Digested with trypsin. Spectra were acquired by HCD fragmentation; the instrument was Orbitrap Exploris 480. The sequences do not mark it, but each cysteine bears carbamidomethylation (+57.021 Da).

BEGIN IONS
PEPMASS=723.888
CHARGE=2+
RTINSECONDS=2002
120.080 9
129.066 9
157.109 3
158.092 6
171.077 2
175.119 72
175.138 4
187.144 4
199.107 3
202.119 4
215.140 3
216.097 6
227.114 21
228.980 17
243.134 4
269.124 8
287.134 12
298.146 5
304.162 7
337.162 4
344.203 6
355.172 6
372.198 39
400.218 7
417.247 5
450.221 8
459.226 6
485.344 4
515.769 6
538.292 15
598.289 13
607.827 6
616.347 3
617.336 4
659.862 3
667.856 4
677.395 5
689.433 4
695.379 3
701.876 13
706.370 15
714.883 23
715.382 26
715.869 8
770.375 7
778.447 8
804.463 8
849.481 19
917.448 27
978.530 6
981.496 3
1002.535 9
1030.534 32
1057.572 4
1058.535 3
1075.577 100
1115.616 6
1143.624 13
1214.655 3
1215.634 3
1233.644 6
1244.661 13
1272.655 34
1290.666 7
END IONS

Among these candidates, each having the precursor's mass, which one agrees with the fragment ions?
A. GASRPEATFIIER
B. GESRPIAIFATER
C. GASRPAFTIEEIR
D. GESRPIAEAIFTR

A, i.e. GASRPEATFIIER.

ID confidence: 99%
Fragment matches:
- 175.12: y1+
- 304.16: y2+
- 417.25: y3+
- 677.40: y5+
- 778.45: y6+
- 849.48: y7+
- 978.53: y8+
- 1075.58: y9+
- 538.29: y9++
- 616.35: y10++
- 659.86: y11++
- 695.38: y12++
- 129.07: b2+
- 216.10: b3+
- 372.20: b4+
- 598.29: b6+
- 770.38: b8+
- 917.45: b9+
- 459.23: b9++
- 1030.53: b10+
- 515.77: b10++
- 1143.62: b11+
- 1272.66: b12+
- 157.11: y1-H2O+
- 158.09: y1-NH3+
- 287.13: y2-NH3+
- 400.22: y3-NH3+
- 1057.57: y9-H2O+
- 1214.66: y10-NH3+
- 607.83: y10-NH3++
- 355.17: b4-NH3+
- 450.22: b9-H2O++
- 344.20: a4+
- 1002.54: a10+
- 1115.62: a11+
- 1244.66: a12+
- 714.88: precursor-H2O++
- 715.38: precursor-NH3++
- 215.14: int(IE-CO)
- 243.13: int(IE)
- 120.08: F immonium